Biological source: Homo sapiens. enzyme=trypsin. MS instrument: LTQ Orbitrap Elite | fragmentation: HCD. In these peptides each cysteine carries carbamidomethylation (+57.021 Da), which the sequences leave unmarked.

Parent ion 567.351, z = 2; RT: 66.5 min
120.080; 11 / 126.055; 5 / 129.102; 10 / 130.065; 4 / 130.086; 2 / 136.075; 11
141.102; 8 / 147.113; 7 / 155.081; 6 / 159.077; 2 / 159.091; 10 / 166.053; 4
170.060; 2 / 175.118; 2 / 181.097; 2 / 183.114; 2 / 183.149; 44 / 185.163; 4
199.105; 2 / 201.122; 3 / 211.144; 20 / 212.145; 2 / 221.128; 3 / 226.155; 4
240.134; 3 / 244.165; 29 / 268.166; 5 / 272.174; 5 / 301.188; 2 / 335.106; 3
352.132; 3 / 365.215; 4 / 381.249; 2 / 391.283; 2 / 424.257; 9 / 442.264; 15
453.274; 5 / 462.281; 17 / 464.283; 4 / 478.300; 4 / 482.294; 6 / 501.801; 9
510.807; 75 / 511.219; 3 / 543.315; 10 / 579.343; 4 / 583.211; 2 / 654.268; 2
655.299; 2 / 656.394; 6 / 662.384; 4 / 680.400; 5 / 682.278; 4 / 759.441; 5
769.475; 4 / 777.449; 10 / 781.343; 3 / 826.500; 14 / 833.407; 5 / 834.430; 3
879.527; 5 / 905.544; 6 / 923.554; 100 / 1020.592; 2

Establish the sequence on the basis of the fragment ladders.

Precursor neutral mass is 1132.687 Da (m/z 567.351, charge state 2+).

Reading the y ions from the C-terminus, with water plus a proton (19.018) as the start:
y1 147.113: +128.095 = K
y2 244.165: +97.052 = P
y4 442.264: +198.099 = a gap, perhaps P + T
y5 543.315: +101.051 = T
y6 656.394: +113.079 = L/I
y7 769.475: +113.081 = L/I
y8 826.500: +57.025 = G
y9 923.554: +97.054 = P
y10 1020.592: +97.038 = P
Going from the last y ion to the whole peptide (MH+): 113.10 = L/I

Start at 1.007 (a proton) and follow the b series from the N-terminus:
b2 211.144: +210.137 = a gap, perhaps L/I + P
b4 365.215: +154.071 = a gap, perhaps G + P
b5 478.300: +113.085 = L/I

The steps fix LPPGLLT<198.099>PK, where a mass stands for residues that they leave open. I and L are not distinguished.

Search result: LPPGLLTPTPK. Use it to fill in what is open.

198.099 = PT (calculated 198.100)
The peptide's calculated mass is 1132.686 Da.

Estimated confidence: 99%
Peak annotations: {"y1-H2O+": 129.102, "y1-NH3+": 130.086, "y1+": 147.113, "internal-PG": 155.081, "internal-TP-H2O": 181.097, "a2+": 183.149, "internal-TP": 199.105, "b2+": 211.144, "y2-H2O+": 226.155, "y2+": 244.165, "internal-PGL": 268.166, "b4+": 365.215, "internal-PGLL": 381.249, "y4-H2O+": 424.257, "y4+": 442.264, "y9-H2O++": 453.274, "y9++": 462.281, "b5+": 478.300, "internal-PGLLT": 482.294, "y10-H2O++": 501.801, "y10++": 510.807, "y5+": 543.315, "y6+": 656.394, "y7+": 769.475, "y8+": 826.500, "y9-H2O+": 905.544, "y9+": 923.554, "y10+": 1020.592}